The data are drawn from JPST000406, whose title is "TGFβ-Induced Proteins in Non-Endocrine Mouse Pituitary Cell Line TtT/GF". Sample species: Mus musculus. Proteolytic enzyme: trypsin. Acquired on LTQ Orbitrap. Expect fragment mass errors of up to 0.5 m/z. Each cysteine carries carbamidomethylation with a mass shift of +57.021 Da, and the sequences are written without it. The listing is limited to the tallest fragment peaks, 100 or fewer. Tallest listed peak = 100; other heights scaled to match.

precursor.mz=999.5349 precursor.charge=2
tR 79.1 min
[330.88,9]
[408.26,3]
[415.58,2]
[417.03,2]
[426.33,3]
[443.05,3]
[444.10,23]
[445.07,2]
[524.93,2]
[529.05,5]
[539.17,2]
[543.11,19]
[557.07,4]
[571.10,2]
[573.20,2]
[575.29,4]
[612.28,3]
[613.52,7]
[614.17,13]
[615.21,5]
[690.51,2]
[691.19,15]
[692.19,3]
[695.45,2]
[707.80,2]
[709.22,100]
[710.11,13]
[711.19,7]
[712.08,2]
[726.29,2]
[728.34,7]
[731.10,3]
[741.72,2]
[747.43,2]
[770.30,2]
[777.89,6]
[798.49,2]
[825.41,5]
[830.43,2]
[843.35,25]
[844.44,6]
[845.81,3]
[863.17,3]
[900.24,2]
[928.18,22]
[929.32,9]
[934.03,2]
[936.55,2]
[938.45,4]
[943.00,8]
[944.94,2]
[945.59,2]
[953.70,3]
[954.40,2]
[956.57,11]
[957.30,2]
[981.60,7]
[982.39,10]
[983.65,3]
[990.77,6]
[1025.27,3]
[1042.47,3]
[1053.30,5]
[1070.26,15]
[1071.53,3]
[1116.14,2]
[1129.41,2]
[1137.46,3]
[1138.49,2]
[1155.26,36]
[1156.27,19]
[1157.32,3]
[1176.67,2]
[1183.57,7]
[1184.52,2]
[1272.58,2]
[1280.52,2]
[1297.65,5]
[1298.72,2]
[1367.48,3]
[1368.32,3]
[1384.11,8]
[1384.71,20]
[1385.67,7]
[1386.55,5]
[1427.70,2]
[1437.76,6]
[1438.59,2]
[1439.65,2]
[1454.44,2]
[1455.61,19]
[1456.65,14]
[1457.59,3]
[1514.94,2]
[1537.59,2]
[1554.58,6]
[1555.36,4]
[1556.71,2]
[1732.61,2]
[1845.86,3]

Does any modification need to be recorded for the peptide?
Yes, modified as follows: a heavy SILAC label on R5, a heavy SILAC label on K11 and a heavy SILAC label on K16.

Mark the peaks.
691.19 [y5], 825.41 [y6 +K(+6.02)], 956.57 [y7 +M], 943.00 [y15++], 443.05 [b4], 945.59 [b8], 1042.47 [b9 +P], 1845.86 [b15], 938.45 [y7-H2O], 426.33 [b4-NH3], 1437.76 [b12-NH3], 692.19 [y5 M+1], 1438.59 [b12-NH3 M+1]

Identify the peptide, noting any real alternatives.
NWAAR(+6.02)QPDPMK(+6.02)FDYLK(+6.02) - probable

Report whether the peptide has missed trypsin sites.
Count: 0.

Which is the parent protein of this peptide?
Arginine-hydroxylase NDUFAF5, mitochondrial (Ndufaf5, A2APY7), residues 57 to 72.

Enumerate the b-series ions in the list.
b4, b8, b9 and b15.